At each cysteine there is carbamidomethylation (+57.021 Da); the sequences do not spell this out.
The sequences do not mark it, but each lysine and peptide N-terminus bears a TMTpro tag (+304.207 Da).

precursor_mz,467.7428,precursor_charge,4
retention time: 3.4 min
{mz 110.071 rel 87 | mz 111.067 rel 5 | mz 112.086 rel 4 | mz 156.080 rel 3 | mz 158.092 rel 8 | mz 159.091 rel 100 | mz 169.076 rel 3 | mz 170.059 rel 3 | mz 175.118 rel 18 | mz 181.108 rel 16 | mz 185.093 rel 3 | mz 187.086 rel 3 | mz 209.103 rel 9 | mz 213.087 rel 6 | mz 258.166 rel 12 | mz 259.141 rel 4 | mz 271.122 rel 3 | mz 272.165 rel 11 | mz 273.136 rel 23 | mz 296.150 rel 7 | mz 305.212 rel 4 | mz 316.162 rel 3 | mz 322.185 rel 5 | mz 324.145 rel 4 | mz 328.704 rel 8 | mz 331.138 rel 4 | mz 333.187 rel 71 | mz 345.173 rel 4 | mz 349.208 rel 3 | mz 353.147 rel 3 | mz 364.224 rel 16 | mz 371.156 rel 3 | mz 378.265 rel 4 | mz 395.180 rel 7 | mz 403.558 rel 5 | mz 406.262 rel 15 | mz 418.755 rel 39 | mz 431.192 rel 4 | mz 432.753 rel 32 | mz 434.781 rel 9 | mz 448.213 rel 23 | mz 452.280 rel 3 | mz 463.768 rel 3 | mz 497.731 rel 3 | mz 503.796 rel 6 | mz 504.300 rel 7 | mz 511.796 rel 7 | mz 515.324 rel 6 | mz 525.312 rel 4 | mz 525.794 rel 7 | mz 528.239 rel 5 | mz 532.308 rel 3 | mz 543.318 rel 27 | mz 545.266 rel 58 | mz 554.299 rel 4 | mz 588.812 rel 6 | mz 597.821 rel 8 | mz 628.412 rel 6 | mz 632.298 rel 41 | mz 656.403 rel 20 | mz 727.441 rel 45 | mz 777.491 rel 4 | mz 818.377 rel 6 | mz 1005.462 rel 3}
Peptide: THIAHWWSPDGTR
Reliability: near certain
Monoisotopic mass: 1866.9450 Da
Precursor mass error: -1.6 ppm
Share of listed intensity explained: 82%
Bond coverage: 11 of 12
Ions assigned:
110.071	H immonium
112.086	R-17 immonium
158.092	y1-17
159.091	W immonium
175.118	y1
181.108	int AH-28
185.093	int SP
209.103	int AH
213.087	int PD
259.141	y2-17
272.165	b2^2
273.136	y5^2
296.150	int HW-28
305.212	cleaved tag
316.162	y3-17
322.185	int HIA
324.145	int HW
328.704	b3^2
333.187	y3
364.224	b4^2
371.156	int PDGT
378.265	a1
395.180	int AHW
406.262	b1
431.192	y4-17
432.753	b5^2
448.213	y4
515.324	a2
525.312	b2-18
525.794	b6^2
528.239	y5-17
543.318	b2
545.266	y5
628.412	a3
632.298	y6
656.403	b3
727.441	b4
818.377	y7

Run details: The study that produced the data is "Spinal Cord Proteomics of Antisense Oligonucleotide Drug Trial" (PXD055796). The analysed material came from Homo sapiens. The digestion used trypsin. Instrument = Orbitrap Astral; fragmentation = HCD.